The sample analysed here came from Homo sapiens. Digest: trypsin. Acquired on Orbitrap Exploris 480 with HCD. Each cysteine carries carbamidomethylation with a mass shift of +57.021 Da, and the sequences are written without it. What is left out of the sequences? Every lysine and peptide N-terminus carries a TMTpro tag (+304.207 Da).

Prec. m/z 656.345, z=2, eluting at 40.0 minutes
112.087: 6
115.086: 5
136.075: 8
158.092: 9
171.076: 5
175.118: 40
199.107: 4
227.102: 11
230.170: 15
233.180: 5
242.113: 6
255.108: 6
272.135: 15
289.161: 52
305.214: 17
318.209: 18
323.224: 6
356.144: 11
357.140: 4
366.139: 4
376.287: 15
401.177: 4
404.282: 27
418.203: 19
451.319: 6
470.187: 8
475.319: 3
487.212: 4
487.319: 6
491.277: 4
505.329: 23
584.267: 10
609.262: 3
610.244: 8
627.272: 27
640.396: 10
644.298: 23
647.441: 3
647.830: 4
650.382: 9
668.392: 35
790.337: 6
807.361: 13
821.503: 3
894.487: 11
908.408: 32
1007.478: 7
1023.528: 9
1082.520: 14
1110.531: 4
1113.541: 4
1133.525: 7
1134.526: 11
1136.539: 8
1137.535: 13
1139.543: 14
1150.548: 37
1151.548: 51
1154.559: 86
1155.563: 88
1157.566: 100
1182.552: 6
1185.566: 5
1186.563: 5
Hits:
* VTYPEENR (99%)
Formula: C51[13C]7H91N13[15N]2O19
Matched intensity: 42%
Protein match: Urea transporter 1 (SLC14A1, Q13336)
Species: Homo sapiens
Measured neutral mass: 1310.675 Da
Matched peaks: y1 175.118, y2 289.161, y3 418.203, y5 644.298, y6 807.361, y7 908.408, b1 404.282, b2 505.329, b3 668.392, b5 894.487, b6 1023.528, y1-NH3 158.092, y2-NH3 272.135, y3-NH3 401.177, y5-NH3 627.272, y6-NH3 790.337, b2-H2O 487.319, b3-H2O 650.382, a1 376.287, a3 640.396, precursor-NH3++ 647.830, PEE internal 356.144, PEEN internal 470.187, immonium R-NH3 112.087, immonium Y 136.075, whole tag 305.214